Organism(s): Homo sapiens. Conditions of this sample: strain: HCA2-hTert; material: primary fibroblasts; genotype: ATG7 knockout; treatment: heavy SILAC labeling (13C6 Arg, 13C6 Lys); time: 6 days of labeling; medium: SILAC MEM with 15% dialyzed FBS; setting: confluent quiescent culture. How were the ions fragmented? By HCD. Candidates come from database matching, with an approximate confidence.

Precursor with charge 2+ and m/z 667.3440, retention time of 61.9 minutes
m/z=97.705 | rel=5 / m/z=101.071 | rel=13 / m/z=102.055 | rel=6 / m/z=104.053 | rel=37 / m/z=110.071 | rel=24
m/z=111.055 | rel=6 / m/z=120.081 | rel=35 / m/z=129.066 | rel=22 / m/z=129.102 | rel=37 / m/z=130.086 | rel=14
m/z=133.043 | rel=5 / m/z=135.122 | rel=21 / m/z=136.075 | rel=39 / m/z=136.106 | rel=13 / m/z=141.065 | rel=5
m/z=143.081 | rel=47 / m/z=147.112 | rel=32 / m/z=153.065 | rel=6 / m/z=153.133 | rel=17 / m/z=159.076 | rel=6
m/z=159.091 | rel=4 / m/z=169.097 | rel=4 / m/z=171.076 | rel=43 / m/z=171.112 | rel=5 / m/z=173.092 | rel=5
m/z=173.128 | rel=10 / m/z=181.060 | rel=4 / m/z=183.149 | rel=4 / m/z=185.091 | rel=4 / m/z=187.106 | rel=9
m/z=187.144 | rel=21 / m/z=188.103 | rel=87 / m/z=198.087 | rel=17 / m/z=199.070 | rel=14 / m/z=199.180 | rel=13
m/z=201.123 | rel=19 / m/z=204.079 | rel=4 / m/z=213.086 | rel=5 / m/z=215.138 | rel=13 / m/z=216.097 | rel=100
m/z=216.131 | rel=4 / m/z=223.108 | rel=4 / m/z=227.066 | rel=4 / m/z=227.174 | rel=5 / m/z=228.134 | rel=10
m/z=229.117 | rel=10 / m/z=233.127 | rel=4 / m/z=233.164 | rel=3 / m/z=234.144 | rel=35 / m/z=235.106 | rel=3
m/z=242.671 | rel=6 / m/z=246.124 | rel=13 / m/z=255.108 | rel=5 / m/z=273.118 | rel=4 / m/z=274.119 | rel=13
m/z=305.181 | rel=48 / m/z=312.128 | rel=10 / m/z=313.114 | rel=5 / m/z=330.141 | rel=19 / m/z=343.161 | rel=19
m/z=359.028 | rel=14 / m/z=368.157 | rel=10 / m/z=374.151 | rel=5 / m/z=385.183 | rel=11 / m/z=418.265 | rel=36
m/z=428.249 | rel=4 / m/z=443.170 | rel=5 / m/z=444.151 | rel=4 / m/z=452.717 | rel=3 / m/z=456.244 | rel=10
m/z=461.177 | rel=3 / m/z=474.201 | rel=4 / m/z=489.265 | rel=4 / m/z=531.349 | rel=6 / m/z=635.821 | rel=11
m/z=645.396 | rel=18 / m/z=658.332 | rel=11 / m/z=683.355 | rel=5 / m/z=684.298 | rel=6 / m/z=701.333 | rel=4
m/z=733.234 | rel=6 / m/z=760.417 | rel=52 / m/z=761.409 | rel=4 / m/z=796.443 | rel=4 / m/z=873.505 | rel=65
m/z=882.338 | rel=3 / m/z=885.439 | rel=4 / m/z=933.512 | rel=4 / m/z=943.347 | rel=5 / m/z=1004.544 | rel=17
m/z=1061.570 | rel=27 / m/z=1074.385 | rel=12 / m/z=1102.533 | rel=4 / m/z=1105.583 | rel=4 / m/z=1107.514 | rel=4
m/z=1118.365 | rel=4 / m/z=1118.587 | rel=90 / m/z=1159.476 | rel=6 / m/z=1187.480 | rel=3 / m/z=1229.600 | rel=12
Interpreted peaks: 104.053 imm. M, 129.102 y1-H2O, 130.086 y1-NH3, 141.065 int. TG-H2O, 147.112 y1, 159.076 int. TG, 188.103 a2, 198.087 b2-H2O, 199.070 b2-NH3, 199.180 int. IL-CO, 201.123 int. LD-CO, 216.097 b2, 216.131 y2-H2O, 227.174 int. IL, 228.134 int. NI, 229.117 int. LD, 234.144 y2, 255.108 b3-H2O, 273.118 b3, 305.181 y3, 312.128 b4-H2O, 313.114 b4-NH3, 330.141 b4, 343.161 int. LDN, 418.265 y4, 428.249 y8-H2O 2+, 443.170 b5-H2O, 444.151 b5-NH3, 456.244 int. LDNI, 461.177 b5, 474.201 int. MLDN, 531.349 y5, 645.396 y6, 658.332 precursor-H2O 2+, 760.417 y7, 873.505 y8, 1004.544 y9, 1061.570 y10, 1118.587 y11
Peptide call: NTGGMLDNILASK
Match confidence: confident
Modifications: none
Formula: C55H96N16O20S
Bonds covered: 11 of 12
From protein: ATP-citrate synthase (ACLY, P53396)
Protein positions: 638-650
Order not shown by the fragments: N1-T2